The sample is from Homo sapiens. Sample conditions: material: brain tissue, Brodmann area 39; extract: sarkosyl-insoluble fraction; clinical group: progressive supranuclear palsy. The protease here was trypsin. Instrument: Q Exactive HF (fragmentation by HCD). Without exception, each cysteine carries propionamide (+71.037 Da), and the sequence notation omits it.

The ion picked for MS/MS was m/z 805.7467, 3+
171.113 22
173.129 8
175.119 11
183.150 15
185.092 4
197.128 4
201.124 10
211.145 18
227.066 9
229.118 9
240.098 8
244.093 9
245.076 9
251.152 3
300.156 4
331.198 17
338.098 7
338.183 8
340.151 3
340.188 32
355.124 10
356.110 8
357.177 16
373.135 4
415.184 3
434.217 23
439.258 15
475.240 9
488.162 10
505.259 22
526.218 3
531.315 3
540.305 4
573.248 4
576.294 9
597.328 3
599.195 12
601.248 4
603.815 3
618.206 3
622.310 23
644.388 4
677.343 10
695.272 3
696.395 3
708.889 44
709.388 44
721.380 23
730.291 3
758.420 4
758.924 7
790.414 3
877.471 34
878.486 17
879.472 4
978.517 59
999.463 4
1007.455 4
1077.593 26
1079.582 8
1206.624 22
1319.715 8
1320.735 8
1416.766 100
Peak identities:
m/z 175.119: y1
m/z 338.183: y2
m/z 475.240: y3
m/z 622.310: y4
m/z 721.380: y5
m/z 877.471: y7
m/z 978.517: y8
m/z 1077.593: y9
m/z 1206.624: y10
m/z 603.815: y10^2
m/z 1319.715: y11
m/z 1416.766: y12
m/z 708.889: y12^2
m/z 758.420: y13^2
m/z 171.113: b2
m/z 300.156: b3
m/z 415.184: b4
m/z 999.463: b9
m/z 526.218: b5-H2O
m/z 173.129: int VT-CO
m/z 183.150: int PL-CO
m/z 197.128: int VP
m/z 201.124: int VT
m/z 211.145: int PL
m/z 227.066: int ED-H2O
m/z 229.118: int DL
m/z 244.093: int QD
m/z 245.076: int ED
m/z 340.188: int PLE
m/z 355.124: int DEQ-H2O
m/z 357.177: int QDL
m/z 373.135: int DEQ
m/z 439.258: int VPLE
m/z 488.162: int DEQD
m/z 540.305: int PLEVT
m/z 597.328: int PLEVTG
m/z 709.388: y12^2 isotope
m/z 758.924: y13^2 isotope
Assignment: GIEDEQDLVPLEVTGVVFHYR
Assignment confidence: confident
Molecular formula: C109H167N27O35
Calculated mass: 2414.2118 Da
Mass error: +2.7 ppm
Matched intensity: 77%
Backbone bonds with an ion: 15 of 20
Protein: Neurocan core protein (NCAN, O14594)
Organism: Homo sapiens
Neutral mass: 2414.218 Da
Residues whose order the peaks leave open: G1-I2, E5-L8, G15-V16